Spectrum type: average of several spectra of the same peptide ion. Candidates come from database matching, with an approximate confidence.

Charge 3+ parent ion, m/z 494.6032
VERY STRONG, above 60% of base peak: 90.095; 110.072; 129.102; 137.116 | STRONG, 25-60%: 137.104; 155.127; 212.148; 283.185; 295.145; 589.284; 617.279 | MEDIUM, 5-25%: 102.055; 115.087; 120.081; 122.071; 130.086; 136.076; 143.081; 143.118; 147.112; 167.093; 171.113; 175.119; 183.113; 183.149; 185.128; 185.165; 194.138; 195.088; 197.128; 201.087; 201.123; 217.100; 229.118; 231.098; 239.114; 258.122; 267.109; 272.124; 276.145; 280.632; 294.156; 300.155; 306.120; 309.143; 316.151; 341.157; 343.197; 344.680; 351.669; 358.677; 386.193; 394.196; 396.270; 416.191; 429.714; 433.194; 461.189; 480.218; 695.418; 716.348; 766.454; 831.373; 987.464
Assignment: GVHEGHVAAEVIAGK[Label:13C(6)15N(2)] [very strong, 99%]
Monoisotopic mass: 1480.7878 Da
Cleavages seen: 11 of 14
Protein: Dihydrolipoyl dehydrogenase (lpdA, P0A9P0)
Location: 324-338
Protein's organism: Escherichia coli
Fragment annotation: 155.127 = y(1), 212.148 = y(2), 283.185 = y(3), 396.270 = y(4), 695.418 = y(7), 766.454 = y(8), 294.156 = b(3), 480.218 = b(5), 617.279 = b(6), 309.143 = b(6)²⁺, 716.348 = b(7), 358.677 = b(7)²⁺, 394.196 = b(8)²⁺, 429.714 = b(9)²⁺, 987.464 = b(10), 137.116 = y(1)-H2O, 194.138 = y(2)-H2O, 276.145 = b(3)-H2O, 129.102 = a(2), 589.284 = a(6), 115.087 = int. AA-CO, 143.081 = int. AA, 143.118 = int. VA-CO, 167.093 = int. GH-CO, 171.113 = int. VA, 185.128 = int. IA, 195.088 = int. GH, 201.087 = int. AE, 201.123 = int. EV-CO, 229.118 = int. EV, 239.114 = int. HE-CO, 267.109 = int. HE, 272.124 = int. AAE, 300.155 = int. AEV, 461.189 = int. HEGH, 102.055 = imm(E), 110.072 = imm(H)

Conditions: This sample is of Escherichia coli origin. Fragmentation was carried out by HCD.